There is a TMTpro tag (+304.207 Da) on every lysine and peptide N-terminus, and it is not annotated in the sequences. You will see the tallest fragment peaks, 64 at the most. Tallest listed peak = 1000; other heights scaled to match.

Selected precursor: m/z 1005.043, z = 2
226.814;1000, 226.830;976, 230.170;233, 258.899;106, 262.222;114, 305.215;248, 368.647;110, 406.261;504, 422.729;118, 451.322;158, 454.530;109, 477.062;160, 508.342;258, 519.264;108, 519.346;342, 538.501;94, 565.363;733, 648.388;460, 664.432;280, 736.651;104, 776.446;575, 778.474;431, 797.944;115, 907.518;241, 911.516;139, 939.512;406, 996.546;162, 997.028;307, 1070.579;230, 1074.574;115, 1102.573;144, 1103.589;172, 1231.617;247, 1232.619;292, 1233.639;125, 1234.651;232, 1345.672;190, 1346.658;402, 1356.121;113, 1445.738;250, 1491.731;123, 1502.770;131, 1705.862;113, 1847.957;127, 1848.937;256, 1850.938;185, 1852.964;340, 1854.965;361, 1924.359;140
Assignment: TLEQYYENVGGK
Posterior probability: 99%
Mods: only the fixed ones
Chemical formula: C78[13C]14H143N17[15N]4O28
Backbone bonds with an ion: 11 of 11
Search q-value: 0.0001
Source protein: Octaprenyl diphosphate synthase (ispB, Q6MQB9)
Residues: 250-261
Measured neutral mass: 2008.071 Da
Residues whose order the peaks leave open: none
Peak annotations: whole tag 305.215; b(1) 406.261; y(1) 451.322; y(2) 508.342; b(2) 519.346; y(3) 565.363; b(3) 648.388; y(4) 664.432; b(4) 776.446; y(5) 778.474; y(6) 907.518; a(5) 911.516; b(5) 939.512; y(7) 1070.579; a(6) 1074.574; b(6) 1102.573; b(7) 1231.617; b(7) isotope 1232.619; y(8) 1233.639; b(8) 1345.672

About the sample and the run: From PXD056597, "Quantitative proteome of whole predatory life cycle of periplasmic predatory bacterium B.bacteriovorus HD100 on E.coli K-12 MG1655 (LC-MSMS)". The origin of the sample is Bdellovibrio bacteriovorus HD100. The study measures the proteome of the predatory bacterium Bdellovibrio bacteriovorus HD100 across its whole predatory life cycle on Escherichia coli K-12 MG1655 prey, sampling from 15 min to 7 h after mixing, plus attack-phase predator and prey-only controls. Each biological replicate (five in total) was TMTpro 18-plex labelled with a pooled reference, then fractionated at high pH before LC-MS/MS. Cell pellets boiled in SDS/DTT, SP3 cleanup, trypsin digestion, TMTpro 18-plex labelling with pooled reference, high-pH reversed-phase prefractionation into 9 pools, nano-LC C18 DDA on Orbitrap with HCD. The peptides result from digestion with trypsin. Instrument: Orbitrap Fusion Lumos.